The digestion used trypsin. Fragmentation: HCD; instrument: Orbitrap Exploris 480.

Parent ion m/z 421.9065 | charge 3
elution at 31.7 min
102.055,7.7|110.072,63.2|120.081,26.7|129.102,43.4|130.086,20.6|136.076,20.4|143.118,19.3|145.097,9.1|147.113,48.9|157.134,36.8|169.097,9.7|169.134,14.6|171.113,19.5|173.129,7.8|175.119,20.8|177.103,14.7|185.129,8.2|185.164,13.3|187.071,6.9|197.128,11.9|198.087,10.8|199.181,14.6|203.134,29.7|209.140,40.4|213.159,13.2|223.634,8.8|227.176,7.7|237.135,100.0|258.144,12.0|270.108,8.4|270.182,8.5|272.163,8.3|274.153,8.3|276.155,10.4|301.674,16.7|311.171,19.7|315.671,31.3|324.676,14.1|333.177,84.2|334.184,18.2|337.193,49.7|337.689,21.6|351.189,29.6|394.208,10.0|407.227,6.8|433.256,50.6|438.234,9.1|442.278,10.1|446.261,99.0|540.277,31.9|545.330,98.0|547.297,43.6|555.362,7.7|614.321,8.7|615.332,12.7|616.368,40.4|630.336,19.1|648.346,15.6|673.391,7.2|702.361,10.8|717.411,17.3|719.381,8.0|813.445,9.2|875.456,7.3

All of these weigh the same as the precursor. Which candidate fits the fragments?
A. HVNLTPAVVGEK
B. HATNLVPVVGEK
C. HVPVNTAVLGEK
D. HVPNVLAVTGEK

HVPVNTAVLGEK, option C.

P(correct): 0.99
Matched peaks: y1 +K = 147.113; y2 +E = 276.155; y3 +G = 333.177; y4 +L = 446.261; y4++ = 223.634; y5 +V = 545.330; y6 +A = 616.368; y7 +T = 717.411; b2 +HV = 237.135; b3 +P = 334.184; b4 +V = 433.256; b5 +N = 547.297; b5++ = 274.153; b6 +T = 648.346; b6++ = 324.676; b7 +A = 719.381; y1-H2O = 129.102; y1-NH3 = 130.086; y2-H2O = 258.144; y8-H2O = 813.445; y8-H2O++ = 407.227; b6-H2O = 630.336; b6-H2O++ = 315.671; b7-NH3 = 702.361; b7-H2O++ = 351.189; a2 = 209.140; internal AV-CO = 143.118; internal VP-CO = 169.134; internal AV = 171.113; internal VL-CO = 185.164; internal GE = 187.071; internal VP = 197.128; internal VL = 213.159; internal VLG = 270.182; internal TAV = 272.163; internal PVN = 311.171; imm. E = 102.055; imm. H = 110.072